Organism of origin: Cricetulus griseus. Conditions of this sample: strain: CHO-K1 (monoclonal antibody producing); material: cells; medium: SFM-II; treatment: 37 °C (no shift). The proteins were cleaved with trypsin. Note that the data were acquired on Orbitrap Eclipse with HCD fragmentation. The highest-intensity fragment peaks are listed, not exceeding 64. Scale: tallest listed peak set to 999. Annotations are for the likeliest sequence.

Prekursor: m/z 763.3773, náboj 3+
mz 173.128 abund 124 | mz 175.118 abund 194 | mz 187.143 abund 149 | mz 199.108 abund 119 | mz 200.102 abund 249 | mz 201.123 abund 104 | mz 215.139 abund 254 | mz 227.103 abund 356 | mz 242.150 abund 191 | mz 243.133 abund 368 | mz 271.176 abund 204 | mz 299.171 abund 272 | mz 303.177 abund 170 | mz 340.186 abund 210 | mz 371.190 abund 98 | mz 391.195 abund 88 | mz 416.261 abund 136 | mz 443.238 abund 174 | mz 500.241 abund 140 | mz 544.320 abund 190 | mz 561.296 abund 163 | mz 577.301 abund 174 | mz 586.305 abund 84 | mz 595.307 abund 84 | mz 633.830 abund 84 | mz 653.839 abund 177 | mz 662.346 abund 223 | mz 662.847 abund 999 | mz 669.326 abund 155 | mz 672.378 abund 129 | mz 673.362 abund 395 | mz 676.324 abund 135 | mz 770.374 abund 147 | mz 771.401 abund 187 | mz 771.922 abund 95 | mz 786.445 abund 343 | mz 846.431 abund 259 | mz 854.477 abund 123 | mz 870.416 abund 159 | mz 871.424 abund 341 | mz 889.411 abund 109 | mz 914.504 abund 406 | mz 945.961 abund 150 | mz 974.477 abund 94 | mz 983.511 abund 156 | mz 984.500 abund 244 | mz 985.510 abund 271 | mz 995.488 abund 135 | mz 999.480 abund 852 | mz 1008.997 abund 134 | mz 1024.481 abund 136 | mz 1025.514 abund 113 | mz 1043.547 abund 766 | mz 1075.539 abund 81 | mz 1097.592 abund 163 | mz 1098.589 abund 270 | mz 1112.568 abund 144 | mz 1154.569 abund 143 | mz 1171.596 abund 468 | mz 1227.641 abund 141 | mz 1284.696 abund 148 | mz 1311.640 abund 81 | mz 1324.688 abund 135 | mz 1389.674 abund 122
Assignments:
mz,ion
175.118,y1
200.102,b3
271.176,a4
299.171,b4
391.195,int. INY
443.238,y4
500.241,y9++
672.378,y6
770.374,y7-NH3
889.411,y16++
945.961,y17++
995.488,y18++
999.480,y9
1112.568,y10
1389.674,y12
Peptide call: AGAVVIDCGINYIPDDTKPNGR
Reliability: 90%
Competing matches: none
Modified residues: none
Calculated monoisotopic mass: 2287.1267 Da
Precursor error: -7.3 ppm
Bonds covered: 10 of 21
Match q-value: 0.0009
Precursor neutral mass: 2287.110 Da
Residues the ladder does not order: A1-A3, D7-I10, N11-Y12, P14-D16, T17-K18, P19-G21